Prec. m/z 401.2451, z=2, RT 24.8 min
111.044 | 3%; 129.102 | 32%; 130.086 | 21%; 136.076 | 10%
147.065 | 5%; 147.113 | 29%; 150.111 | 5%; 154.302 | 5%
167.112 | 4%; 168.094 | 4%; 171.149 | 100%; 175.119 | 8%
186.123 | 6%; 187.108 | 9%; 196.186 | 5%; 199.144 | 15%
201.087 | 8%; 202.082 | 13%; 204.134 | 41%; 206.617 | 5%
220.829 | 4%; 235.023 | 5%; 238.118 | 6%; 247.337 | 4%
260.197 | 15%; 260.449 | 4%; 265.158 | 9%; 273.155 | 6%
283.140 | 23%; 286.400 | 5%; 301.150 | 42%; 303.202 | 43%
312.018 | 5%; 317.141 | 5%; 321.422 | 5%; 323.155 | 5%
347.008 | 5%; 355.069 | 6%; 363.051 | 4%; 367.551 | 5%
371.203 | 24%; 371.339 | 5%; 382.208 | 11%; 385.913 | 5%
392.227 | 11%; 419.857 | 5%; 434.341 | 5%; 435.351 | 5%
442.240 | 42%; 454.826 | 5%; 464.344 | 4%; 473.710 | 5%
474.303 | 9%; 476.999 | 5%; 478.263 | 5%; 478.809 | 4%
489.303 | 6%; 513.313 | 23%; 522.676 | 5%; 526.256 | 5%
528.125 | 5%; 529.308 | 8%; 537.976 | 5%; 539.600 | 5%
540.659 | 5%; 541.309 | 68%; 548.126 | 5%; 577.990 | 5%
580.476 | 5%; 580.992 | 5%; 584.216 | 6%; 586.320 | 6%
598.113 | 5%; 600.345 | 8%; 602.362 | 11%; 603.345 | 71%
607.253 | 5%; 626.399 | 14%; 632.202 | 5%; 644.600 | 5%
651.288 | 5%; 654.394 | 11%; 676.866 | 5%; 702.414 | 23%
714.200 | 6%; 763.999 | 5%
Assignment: VVNSVVGK - 99%
Error: +0.1 ppm | Intensity explained: 47% | Backbone bonds with an ion: 6 of 7 | Protein: Uncharacterized protein (CHLRE_14g623000v5, A0A2K3CY49) | Residues: 200-207 | Organism: Chlamydomonas reinhardtii | Measured neutral mass: 800.476 Da
Ion assignments:
129.102,y1-H2O
130.086,y1-NH3
147.113,y1
171.149,a2
186.123,y2-H2O
187.108,y2-NH3
199.144,b2
204.134,y2
283.140,int VNS-H2O
301.150,int VNS
303.202,y3
382.208,b4-H2O
489.303,y5
586.320,y6-NH3
603.345,y6
702.414,y7

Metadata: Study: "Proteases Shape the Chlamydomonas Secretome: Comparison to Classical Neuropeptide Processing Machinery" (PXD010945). Derived from Chlamydomonas reinhardtii. Cleaved with trypsin. Data were collected on Orbitrap Fusion.